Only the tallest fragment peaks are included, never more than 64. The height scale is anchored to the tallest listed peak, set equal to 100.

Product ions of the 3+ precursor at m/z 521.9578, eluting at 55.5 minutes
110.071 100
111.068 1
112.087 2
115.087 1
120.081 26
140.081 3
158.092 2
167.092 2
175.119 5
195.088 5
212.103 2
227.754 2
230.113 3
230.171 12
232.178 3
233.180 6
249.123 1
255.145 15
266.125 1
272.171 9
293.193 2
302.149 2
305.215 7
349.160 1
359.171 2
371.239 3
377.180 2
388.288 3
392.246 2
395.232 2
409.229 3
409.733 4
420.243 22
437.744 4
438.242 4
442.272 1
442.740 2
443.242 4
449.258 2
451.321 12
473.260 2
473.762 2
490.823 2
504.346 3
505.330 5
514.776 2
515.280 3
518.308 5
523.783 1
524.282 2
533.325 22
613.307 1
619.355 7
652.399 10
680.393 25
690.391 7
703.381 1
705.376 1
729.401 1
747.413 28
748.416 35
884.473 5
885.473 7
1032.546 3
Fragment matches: y1 at 175.119, y2 at 272.171, y3 at 371.239, y4 at 518.308, y5 at 619.355, y6 at 690.391, y7 at 747.413, y8 at 884.473, y8²⁺ at 442.740, b1 at 420.243, b2 at 533.325, b3 at 680.393, b4²⁺ at 409.229, b5²⁺ at 437.744, b6²⁺ at 473.260, b7²⁺ at 523.783, y1-NH3 at 158.092, y2-NH3 at 255.145, y7-H2O at 729.401, b7-H2O²⁺ at 514.776, a1 at 392.246, a2 at 505.330, a3 at 652.399, internal-HG-CO at 167.092, internal-HG at 195.088, internal-GAT-H2O at 212.103, internal-GAT at 230.113, internal-TF at 249.123, internal-HGA at 266.125, internal-GATF at 377.180, Imm-H at 110.071, Imm-R-NH3 at 112.087, Imm-F at 120.081, tag ion at 305.215, b5²⁺ 13C at 438.242
Rank 1: [TMTpro]-DLFHGATFVPR
Match confidence: confident
Modified residues: a TMTpro tag on the N-terminus
Theoretical neutral mass: 1562.8530 Da
Precursor error: -0.9 ppm
Cleavages seen: 10 of 10
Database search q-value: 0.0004
Protein match: Large ribosomal subunit protein mL38 (MRPL38, Q96DV4)
Location: 160-170
Precursor neutral mass: 1562.852 Da

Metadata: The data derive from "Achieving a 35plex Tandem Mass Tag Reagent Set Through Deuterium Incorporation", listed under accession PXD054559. Species: Homo sapiens. Peptides were produced with trypsin as the protease. Fragmented by HCD.